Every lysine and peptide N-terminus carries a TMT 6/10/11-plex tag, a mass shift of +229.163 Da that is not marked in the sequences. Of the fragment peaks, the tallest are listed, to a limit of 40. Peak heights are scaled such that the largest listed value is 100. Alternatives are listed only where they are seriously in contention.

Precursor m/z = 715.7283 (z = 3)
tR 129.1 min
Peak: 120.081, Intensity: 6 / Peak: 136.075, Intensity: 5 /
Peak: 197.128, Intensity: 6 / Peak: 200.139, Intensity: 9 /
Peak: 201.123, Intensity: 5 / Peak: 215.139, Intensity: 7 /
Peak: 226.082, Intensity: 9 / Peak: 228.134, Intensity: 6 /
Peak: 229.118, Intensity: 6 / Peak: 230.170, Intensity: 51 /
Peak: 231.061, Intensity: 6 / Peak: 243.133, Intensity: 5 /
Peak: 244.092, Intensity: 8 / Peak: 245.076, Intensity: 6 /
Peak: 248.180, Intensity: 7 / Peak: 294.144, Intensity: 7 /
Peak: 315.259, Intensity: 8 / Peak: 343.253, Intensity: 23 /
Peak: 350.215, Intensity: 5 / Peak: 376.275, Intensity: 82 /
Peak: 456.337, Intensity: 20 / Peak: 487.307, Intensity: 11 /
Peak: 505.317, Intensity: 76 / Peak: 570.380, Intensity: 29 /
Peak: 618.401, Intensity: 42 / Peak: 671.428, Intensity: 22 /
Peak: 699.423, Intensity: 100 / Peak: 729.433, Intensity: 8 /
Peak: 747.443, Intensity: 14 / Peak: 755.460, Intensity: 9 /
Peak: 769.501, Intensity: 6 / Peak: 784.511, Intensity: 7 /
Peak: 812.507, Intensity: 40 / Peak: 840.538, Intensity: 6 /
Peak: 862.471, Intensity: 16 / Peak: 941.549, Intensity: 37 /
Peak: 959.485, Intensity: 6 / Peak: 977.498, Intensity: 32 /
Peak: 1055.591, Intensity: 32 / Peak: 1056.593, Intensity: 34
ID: ILNELENIDDELEK
Estimated probability: 99%
Modifications: only the fixed ones; Formula: C88[13C]8H159N19[15N]2O33; Precursor error: +0.6 ppm; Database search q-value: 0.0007; Order not fixed by the main ion series: none
Fragment assignments:
699.423: b4
376.275: y1
505.317: y2
230.170: cleaved tag
618.401: y3
812.507: b5
941.549: b6
1056.593: b7 M+1
977.498: y6
1055.591: b7
570.380: b3
343.253: b1
671.428: a4
456.337: b2
862.471: y5
747.443: y4
487.307: y2-H2O
200.139: LN-CO internal
226.082: NE-H2O internal
729.433: y4-H2O
244.092: NE internal
315.259: a1
784.511: a5
215.139: EL-CO internal
245.076: DE internal
959.485: y6-H2O
229.118: ID internal
228.134: LN internal
231.061: DD internal
201.123: ID-CO internal
243.133: EL internal

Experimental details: Origin (species): Drosophila melanogaster. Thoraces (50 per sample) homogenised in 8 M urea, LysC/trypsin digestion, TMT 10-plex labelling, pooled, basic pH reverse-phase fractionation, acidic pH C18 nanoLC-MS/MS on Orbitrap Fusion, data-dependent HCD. Experimental condition: run type: fraction series; strain: w1118; material: thorax (skeletal muscle), male; mixed conditions: age 1 week and 8 weeks; fraction: 7. Digest: trypsin. Instrument: Orbitrap Fusion, HCD.